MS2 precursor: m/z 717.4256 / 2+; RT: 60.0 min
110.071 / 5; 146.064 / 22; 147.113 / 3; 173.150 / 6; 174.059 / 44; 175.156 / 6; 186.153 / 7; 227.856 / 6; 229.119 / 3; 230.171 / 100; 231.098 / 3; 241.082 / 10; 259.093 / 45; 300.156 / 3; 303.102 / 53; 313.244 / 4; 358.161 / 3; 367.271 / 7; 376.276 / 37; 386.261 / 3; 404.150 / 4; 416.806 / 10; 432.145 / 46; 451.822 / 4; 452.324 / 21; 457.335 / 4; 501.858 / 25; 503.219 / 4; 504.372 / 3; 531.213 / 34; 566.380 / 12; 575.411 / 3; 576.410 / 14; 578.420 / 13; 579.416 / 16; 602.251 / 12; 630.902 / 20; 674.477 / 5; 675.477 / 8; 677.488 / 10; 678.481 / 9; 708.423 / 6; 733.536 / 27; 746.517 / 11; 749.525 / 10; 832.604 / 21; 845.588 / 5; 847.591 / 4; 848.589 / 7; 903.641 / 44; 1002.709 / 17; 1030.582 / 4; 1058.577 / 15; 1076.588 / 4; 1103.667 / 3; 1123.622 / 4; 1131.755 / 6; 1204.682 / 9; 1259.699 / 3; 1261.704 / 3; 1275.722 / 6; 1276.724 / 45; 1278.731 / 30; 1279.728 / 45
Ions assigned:
* 146.064 = a(1)
* 174.059 = b(1)
* 229.119 = internal-EV
* 230.171 = whole tag
* 231.098 = internal-EE-CO
* 241.082 = internal-EE-H2O
* 259.093 = internal-EE
* 300.156 = internal-EVA
* 303.102 = b(2)
* 358.161 = internal-EEV
* 376.276 = y(1)
* 404.150 = a(3)
* 432.145 = b(3)
* 452.324 = y(4)++
* 457.335 = internal-VK(tmt)
* 501.858 = y(5)++
* 503.219 = a(4)
* 531.213 = b(4)
* 566.380 = y(6)++
* 602.251 = b(5)
* 630.902 = y(7)++
* 708.423 = p-H2O++
* 733.536 = y(2)
* 832.604 = y(3)
* 903.641 = y(4)
* 1002.709 = y(5)
* 1030.582 = a(7)
* 1058.577 = b(7)
* 1131.755 = y(6)
Proposed peptide: (ac)-MEEVAVK(tmt)K(tmt) (0.99)
Modified residues: acetylation on the N-terminus, a TMT 6/10/11-plex tag on K7 and a TMT 6/10/11-plex tag on K8 | Formula: C58[13C]8H114N12[15N]2O18S | Theoretical neutral mass: 1432.8365 Da | Mass error: +0.1 ppm | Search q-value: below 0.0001 | Source protein: Chromosomal protein D1 (D1, P22058) | Protein positions: 1-8 | Organism: Drosophila melanogaster | Neutral mass: 1432.837 Da | Order not fixed by the main ion series: none

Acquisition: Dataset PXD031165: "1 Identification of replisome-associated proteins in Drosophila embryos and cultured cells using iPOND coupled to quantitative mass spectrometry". organism=Drosophila melanogaster. Sample details: extract: iPOND streptavidin pull-down of EdU-labelled nascent chromatin; multiplexed conditions: EdU pulse and thymidine chase replicates. The peptides result from digestion with trypsin. Which fragmentation method? HCD.